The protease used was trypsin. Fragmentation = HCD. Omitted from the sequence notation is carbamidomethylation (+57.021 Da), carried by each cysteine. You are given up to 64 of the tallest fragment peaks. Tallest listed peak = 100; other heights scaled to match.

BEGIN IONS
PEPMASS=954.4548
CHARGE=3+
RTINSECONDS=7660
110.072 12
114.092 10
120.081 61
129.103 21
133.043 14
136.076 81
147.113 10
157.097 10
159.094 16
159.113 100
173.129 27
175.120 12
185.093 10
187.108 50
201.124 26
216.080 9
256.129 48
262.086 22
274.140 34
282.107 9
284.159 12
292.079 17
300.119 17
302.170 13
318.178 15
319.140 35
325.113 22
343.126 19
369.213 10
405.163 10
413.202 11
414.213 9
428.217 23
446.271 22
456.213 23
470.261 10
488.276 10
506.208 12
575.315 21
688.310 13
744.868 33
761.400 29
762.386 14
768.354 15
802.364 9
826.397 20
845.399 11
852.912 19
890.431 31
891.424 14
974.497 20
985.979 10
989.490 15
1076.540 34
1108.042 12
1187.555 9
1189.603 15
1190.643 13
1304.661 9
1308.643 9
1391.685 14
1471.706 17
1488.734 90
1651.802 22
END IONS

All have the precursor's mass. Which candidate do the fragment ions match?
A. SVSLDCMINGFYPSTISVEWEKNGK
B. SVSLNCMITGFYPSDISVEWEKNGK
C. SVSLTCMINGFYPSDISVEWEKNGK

C (SVSLTCMINGFYPSDISVEWEKNGK).

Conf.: high
Peaks accounted for: 159.113 is a_2, 1488.734 is y_13, 136.076 is immonium Y, 120.081 is immonium F, 187.108 is b_2, 256.129 is b_3-H2O, 319.140 is int(NGF), 274.140 is b_3, 1076.540 is y_9, 744.868 is y_13++, 890.431 is y_7, 761.400 is y_6, 173.129 is int(SL-CO), 201.124 is int(SL), 446.271 is y_4, 262.086 is int(TC), 1651.802 is y_14, 575.315 is y_5, 129.103 is y_1-H2O, 826.397 is y_14++, 300.119 is int(PSD), 1471.706 is y_13-NH3, 292.079 is int(CM), 159.094 is immonium W, 1189.603 is y_10, 318.178 is y_3, 989.490 is y_8, 1391.685 is y_12, 133.043 is immonium C(cam), 891.424 is y_15-NH3++, 302.170 is int(SLT), 284.159 is int(SLT-H2O), 506.208 is int(LTCM), 413.202 is int(PSDI), 369.213 is b_4-H2O, 405.163 is int(CMI), 470.261 is b_5-H2O, 185.093 is int(PS), 147.113 is y_1, 157.097 is int(PS-CO), 488.276 is b_5, 282.107 is int(PSD-H2O), 1304.661 is y_11, 1187.555 is y_20++